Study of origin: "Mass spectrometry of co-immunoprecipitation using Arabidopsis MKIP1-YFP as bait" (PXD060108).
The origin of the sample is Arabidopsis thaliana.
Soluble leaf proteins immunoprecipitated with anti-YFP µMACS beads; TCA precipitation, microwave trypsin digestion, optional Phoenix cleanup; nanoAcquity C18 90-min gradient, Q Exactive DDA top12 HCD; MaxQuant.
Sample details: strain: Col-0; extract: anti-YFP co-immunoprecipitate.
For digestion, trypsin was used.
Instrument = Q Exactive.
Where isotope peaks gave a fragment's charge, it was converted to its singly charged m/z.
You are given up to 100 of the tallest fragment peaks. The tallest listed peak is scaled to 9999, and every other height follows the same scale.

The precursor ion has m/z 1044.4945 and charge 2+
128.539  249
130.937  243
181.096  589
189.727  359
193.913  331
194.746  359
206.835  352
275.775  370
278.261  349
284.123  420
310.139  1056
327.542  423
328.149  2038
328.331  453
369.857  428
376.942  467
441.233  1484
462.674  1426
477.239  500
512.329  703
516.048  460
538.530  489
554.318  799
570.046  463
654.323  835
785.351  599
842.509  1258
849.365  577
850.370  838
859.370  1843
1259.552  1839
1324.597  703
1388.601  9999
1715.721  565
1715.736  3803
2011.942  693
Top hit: VDRPADETM[Oxidation]VEEPTEIIGA 60% or anything else 40%
Annotated peaks:
654.323: b6
1259.552: b11
1388.601: b12
1715.736: b15
1324.597: b12-CH4SO
785.351: b14-NH3(2+)
849.365: b15-H2O(2+)
284.123: internal-PAD
310.139: internal-EPT-H2O
328.149: internal-EPT
441.233: internal-PTEI
554.318: internal-PTEII